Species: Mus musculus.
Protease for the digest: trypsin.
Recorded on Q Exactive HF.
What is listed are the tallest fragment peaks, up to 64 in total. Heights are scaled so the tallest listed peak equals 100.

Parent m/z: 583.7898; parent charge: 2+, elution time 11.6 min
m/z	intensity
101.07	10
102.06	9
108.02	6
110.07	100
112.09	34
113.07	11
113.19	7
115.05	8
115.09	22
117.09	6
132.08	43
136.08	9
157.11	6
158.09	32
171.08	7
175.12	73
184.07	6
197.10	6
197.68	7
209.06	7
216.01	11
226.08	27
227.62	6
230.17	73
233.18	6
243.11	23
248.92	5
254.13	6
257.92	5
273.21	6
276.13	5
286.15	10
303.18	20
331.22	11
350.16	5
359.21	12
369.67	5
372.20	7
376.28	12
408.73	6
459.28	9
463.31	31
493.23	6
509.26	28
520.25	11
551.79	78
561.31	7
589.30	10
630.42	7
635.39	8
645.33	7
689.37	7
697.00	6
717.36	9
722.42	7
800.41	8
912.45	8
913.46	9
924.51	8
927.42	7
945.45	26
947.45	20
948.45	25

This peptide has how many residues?
The peptide is 7 residues long.

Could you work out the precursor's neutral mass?
In daltons, 1165.565, from (m/z − 1.00728) × 2.

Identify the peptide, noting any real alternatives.
1. (+229.16)-ETEQM(+15.99)QR (98%)

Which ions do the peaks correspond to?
[(551.79, "parent-CH4SO++"), (230.17, "whole tag"), (175.12, "y1"), (112.09, "immonium R-NH3"), (158.09, "y1-NH3"), (303.18, "y2"), (359.21, "b1"), (331.22, "a1"), (286.15, "y2-NH3"), (101.07, "immonium Q"), (589.30, "b3"), (717.36, "b4"), (102.06, "immonium E"), (689.37, "a4"), (561.31, "a3"), (157.11, "y1-H2O")]